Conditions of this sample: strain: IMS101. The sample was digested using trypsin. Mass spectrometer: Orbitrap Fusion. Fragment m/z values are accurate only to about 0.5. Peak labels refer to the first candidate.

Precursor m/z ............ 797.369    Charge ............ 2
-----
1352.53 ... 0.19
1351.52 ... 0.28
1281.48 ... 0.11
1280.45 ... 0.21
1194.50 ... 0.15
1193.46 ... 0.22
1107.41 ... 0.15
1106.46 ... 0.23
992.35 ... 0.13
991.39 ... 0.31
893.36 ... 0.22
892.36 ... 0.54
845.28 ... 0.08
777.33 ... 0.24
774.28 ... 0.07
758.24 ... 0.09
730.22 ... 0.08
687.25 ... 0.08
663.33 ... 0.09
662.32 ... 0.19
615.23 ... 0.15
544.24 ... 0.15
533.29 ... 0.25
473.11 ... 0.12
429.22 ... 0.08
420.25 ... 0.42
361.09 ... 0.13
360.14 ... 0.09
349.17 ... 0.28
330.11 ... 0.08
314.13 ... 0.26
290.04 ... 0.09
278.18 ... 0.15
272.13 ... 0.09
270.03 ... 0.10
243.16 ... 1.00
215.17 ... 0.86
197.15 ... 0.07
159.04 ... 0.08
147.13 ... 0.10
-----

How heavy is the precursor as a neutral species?
It is 1592.723 Da, since (m/z − 1.00728) × 2 gives that value.

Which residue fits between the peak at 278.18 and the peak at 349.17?
It works out to 70.99, which fits alanine (A) (residue mass 71.04).

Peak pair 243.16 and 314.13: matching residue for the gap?
The gap amounts to 70.97; the matching residue is alanine (A) at residue mass 71.04.

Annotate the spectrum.
147.13 y1+; 278.18 y2+; 349.17 y3+; 420.25 y4+; 533.29 y5+; 662.32 y6+; 777.33 y7+; 892.36 y8+; 991.39 y9+; 1106.46 y10+; 1193.46 y11+; 1280.45 y12+; 1351.52 y13+; 243.16 b2+; 314.13 b3+; 215.17 a2+; 663.33 y6+ isotope; 893.36 y8+ isotope; 992.35 y9+ isotope; 1107.41 y10+ isotope; 1194.50 y11+ isotope; 1281.48 y12+ isotope; 1352.53 y13+ isotope

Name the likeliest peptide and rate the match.
LEASSDVDDELAAMK [0.99]

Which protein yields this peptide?
Phage shock protein A, PspA (Tery_4081, Q10XD4), residues 200 to 214.

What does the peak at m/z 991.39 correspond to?
The peak at m/z 991.39 is assigned to y9+, which represents the last 9 residues (VDDELAAMK), charge 1+.